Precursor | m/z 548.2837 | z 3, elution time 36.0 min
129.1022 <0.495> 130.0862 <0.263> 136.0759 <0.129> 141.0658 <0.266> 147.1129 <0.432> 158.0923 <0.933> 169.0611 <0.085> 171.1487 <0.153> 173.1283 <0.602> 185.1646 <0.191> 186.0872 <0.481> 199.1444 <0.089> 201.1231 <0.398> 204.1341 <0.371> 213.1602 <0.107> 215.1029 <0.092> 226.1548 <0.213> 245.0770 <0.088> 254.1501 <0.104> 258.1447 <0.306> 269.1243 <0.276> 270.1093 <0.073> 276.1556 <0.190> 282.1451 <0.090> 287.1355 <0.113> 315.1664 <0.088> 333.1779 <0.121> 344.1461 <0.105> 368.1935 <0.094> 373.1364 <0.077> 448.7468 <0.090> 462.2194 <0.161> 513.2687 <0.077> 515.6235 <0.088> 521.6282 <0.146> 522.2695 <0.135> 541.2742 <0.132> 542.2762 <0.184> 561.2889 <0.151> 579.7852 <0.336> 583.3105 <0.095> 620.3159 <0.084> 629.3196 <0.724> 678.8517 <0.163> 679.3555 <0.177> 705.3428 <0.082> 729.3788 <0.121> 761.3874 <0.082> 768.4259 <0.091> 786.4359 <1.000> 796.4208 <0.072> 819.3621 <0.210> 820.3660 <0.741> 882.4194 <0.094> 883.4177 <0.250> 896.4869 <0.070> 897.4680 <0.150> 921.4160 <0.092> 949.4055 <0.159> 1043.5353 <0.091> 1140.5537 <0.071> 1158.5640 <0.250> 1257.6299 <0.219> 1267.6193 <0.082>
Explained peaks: 129.10 y_1-H2O, 130.09 y_1-NH3, 147.11 y_1, 158.09 a_2, 169.06 b_2-NH3, 171.15 int VV-CO, 173.13 int TV-CO, 186.09 b_2, 199.14 int VV, 201.12 int TV, 204.13 y_2, 215.10 int VD, 226.15 int PK, 245.08 int DE, 269.12 b_3-H2O, 270.11 b_3-NH3, 287.14 b_3, 315.17 y_3-H2O, 333.18 y_3, 344.15 int VDE, 368.19 b_4-H2O, 373.14 int DEQ, 448.75 y_8-H2O(2+), 462.22 y_4, 513.27 y_9-H2O(2+), 522.27 y_9(2+), 542.28 p-H2O(3+), 561.29 y_5, 579.79 y_10(2+), 583.31 int PKVEE, 620.32 y_11-H2O(2+), 629.32 y_11(2+), 678.85 y_12(2+), 679.36 y_12(2+)+i, 729.38 y_13(2+), 768.43 y_7-H2O, 786.44 y_7, 896.49 y_8-H2O, 897.47 y_8-NH3, 1043.54 y_9, 1140.55 y_10-H2O, 1158.56 y_10, 1257.63 y_11
Suggested sequence: NATVVDEQPKVEEGK 0.99
PTMs: none; Precursor mass error: +5.0 ppm; Order not shown by the fragments: N1-A2, E7-Q8, P9-K10

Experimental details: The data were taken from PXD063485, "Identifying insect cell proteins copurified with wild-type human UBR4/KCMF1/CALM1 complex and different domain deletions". organism=Trichoplusia ni. Sample details: strain: High Five cells; material: purified recombinant human UBR4/KCMF1/CALM1 complex with copurified insect proteins; extract: HisTrap affinity and size-exclusion purification. Protein digestion was performed with trypsin. The spectra come from Orbitrap Exploris 480, and fragmentation was by HCD.